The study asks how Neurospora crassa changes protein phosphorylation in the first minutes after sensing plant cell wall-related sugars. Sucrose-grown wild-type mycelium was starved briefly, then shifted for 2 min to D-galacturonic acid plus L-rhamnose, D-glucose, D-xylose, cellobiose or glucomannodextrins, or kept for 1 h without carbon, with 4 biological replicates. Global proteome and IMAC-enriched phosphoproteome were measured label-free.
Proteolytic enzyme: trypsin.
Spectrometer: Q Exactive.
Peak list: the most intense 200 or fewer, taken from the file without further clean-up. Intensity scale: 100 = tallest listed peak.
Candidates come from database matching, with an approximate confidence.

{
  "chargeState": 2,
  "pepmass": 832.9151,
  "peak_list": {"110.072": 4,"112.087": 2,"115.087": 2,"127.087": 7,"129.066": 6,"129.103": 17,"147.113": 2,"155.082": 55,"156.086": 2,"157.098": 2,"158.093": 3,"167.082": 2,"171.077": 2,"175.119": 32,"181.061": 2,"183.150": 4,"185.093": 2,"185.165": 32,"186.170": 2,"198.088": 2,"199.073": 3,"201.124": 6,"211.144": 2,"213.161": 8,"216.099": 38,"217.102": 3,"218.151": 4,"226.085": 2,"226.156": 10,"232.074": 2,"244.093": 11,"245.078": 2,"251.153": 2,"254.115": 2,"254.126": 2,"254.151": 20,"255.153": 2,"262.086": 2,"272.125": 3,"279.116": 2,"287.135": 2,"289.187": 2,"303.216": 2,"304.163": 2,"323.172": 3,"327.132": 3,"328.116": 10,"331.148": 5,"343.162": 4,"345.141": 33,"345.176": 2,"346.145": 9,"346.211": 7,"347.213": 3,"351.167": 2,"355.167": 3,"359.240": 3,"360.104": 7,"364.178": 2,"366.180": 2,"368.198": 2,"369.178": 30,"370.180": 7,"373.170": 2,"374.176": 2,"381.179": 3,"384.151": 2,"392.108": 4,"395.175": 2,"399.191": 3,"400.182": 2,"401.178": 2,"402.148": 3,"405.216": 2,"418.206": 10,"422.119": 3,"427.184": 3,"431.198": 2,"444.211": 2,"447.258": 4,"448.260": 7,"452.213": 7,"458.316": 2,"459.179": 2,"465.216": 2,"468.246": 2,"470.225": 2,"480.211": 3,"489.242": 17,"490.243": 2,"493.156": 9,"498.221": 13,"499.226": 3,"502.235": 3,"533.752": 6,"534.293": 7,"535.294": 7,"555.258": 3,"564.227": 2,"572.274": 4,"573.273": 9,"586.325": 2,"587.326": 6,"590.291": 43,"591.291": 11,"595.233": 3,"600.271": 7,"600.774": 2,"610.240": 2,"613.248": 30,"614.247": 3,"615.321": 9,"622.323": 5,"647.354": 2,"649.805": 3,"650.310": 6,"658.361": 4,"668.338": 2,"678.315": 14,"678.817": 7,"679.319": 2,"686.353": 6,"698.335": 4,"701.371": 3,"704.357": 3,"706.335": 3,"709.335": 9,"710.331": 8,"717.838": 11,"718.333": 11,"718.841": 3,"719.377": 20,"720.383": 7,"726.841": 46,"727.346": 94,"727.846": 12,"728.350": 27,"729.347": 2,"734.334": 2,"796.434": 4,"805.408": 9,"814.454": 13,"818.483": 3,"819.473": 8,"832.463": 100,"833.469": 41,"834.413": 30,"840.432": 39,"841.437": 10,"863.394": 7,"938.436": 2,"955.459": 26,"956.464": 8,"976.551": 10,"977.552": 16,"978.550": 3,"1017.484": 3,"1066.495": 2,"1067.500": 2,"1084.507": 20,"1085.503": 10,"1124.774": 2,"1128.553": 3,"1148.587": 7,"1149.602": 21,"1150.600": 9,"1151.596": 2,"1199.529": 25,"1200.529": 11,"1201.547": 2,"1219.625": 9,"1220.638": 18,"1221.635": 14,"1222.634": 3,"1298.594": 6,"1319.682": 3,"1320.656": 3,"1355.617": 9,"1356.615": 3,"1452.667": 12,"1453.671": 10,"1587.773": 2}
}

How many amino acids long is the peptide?
15 residues in total.

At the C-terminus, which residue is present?
It is arginine (R).

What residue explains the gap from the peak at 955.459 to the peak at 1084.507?
The residue matching the gap of 129.048 is glutamate (E), residue mass 129.043.

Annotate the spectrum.
175.12,y1
304.16,y2
418.21,y3
489.24,y4
590.29,y5
727.35,y6
840.43,y7
955.46,y8
1084.51,y9
1199.53,y10
600.27,y10++
1298.59,y11
649.81,y11++
1355.62,y12
678.32,y12++
1452.67,y13
726.84,y13++
213.16,b2
158.09,y1-NH3
287.14,y2-NH3
401.18,y3-NH3
572.27,y5-H2O
709.34,y6-H2O
938.44,y8-NH3
1066.50,y9-H2O
533.75,y9-H2O++
717.84,y13-H2O++
718.33,y13-NH3++
615.32,b12-H2O++
185.17,a2
127.09,internal-PG-CO
129.10,internal-GV-CO
155.08,internal-PG
157.10,internal-GV
216.10,internal-NE-CO
244.09,internal-NE
245.08,internal-DE
254.15,internal-VPG
272.13,internal-GVD
360.10,internal-DED
366.18,internal-DIH
369.18,internal-PGVD
498.22,internal-PGVDE
613.25,internal-PGVDED
110.07,immonium H
112.09,immonium R-NH3
156.09,internal-PG isotope
186.17,a2 isotope
217.10,internal-NE-CO isotope
255.15,internal-VPG isotope
370.18,internal-PGVD isotope
490.24,y4 isotope
499.23,internal-PGVDE isotope
591.29,y5 isotope
600.77,y10++ isotope
614.25,internal-PGVDED isotope
678.82,y12++ isotope
679.32,y12++ 2nd isotope
718.84,y13-NH3++ isotope
728.35,y6 isotope
729.35,y6 2nd isotope
841.44,y7 isotope
956.46,y8 isotope
1067.50,y9-H2O isotope
1085.50,y9 isotope
1200.53,y10 isotope
1356.62,y12 isotope
1453.67,y13 isotope

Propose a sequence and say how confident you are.
IVPGVDEDIHTANER [0.99]